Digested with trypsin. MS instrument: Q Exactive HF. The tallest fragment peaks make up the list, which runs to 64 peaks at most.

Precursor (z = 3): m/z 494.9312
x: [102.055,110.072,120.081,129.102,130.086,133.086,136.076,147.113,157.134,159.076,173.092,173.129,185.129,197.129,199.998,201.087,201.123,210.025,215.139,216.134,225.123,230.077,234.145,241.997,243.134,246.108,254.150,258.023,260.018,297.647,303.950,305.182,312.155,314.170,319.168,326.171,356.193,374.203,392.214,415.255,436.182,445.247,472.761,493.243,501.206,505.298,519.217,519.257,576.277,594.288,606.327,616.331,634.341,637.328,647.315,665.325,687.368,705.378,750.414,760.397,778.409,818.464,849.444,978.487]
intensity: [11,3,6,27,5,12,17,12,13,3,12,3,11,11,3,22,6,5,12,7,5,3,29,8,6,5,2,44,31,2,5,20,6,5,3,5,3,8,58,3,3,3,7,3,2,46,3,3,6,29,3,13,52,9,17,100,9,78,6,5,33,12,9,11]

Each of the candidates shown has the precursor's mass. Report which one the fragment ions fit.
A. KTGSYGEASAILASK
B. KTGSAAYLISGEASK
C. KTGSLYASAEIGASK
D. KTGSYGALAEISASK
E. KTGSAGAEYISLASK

Choice D, KTGSYGALAEISASK. In terms of matched b and y ions, the counts are 7 for A, 5 for B, 4 for C, 15 for D and 7 for E.

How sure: near certain
Annotation: y(1) = 147.113 | y(2) = 234.145 | y(3) = 305.182 | y(4) = 392.214 | y(5) = 505.298 | y(6) = 634.341 | y(7) = 705.378 | y(8) = 818.464 | b(4) = 374.203 | b(6) = 594.288 | b(6)^2 = 297.647 | b(7) = 665.325 | b(8) = 778.409 | b(9) = 849.444 | b(10) = 978.487 | y(1)-H2O = 129.102 | y(1)-NH3 = 130.086 | y(2)-H2O = 216.134 | y(6)-H2O = 616.331 | y(7)-H2O = 687.368 | b(4)-H2O = 356.193 | b(5)-H2O = 519.257 | b(6)-H2O = 576.277 | b(7)-H2O = 647.315 | b(8)-H2O = 760.397 | a(7) = 637.328 | a(8) = 750.414 | internal AL-CO = 157.134 | internal TG = 159.076 | internal AE-CO = 173.092 | internal IS-CO = 173.129 | internal AL = 185.129 | internal AE = 201.087 | internal IS = 201.123 | internal EI-CO = 215.139 | internal EI-H2O = 225.123 | internal EI = 243.134 | internal TGS = 246.108 | internal LAE = 314.170 | imm(E) = 102.055 | imm(Y) = 136.076